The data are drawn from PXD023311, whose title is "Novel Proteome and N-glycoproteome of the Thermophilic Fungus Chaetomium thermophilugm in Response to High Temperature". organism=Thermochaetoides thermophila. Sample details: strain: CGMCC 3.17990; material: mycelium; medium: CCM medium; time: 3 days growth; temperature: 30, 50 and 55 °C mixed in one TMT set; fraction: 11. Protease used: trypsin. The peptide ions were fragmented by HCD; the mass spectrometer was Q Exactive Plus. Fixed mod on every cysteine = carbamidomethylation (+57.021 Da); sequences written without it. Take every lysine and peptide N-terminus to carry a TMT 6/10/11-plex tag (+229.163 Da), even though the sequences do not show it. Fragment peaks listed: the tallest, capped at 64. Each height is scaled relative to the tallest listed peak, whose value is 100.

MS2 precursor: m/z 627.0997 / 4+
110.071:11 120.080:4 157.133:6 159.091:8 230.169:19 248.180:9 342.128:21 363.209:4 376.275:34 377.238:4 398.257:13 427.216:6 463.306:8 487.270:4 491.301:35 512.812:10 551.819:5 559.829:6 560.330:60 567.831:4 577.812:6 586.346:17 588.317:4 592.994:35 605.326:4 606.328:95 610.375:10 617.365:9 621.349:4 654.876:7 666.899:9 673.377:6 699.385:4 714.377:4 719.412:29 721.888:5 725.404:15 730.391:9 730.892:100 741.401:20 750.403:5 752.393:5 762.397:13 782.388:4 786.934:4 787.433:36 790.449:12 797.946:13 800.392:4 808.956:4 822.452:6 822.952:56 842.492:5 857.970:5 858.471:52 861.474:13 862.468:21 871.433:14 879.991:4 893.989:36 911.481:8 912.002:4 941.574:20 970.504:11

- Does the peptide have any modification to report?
  No modifications to list.

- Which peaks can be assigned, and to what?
  - 376.275: y1
- 491.301: y2
- 606.328: y3
- 719.412: y4
- 790.449: y5
- 377.238: b1
- 762.397: b5
- 560.330: b6²⁺
- 673.377: b8²⁺
- 730.892: b9²⁺
- 787.433: b10²⁺
- 822.952: b11²⁺
- 858.471: b12²⁺
- 893.989: b13²⁺
- 588.317: y3-H2O
- 551.819: b6-NH3²⁺
- 721.888: b9-H2O²⁺
- 342.128: internal-PED
- 699.385: internal-DKPE
- 120.080: imm F
- 230.169: tag ion

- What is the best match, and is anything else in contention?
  {"FVNGDKPEDIAAAIDDK": 0.99}

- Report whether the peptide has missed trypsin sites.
  Count: 0.

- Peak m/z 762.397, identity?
  m/z 762.397 corresponds to b5, i.e. the first 5 residues (FVNGD), charge 1+.

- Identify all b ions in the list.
  b1, b5, b6, b8, b9, b10, b11, b12 and b13.

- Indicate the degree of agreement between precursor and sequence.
  The computed m/z is 627.1006; the error is therefore -1.4 ppm.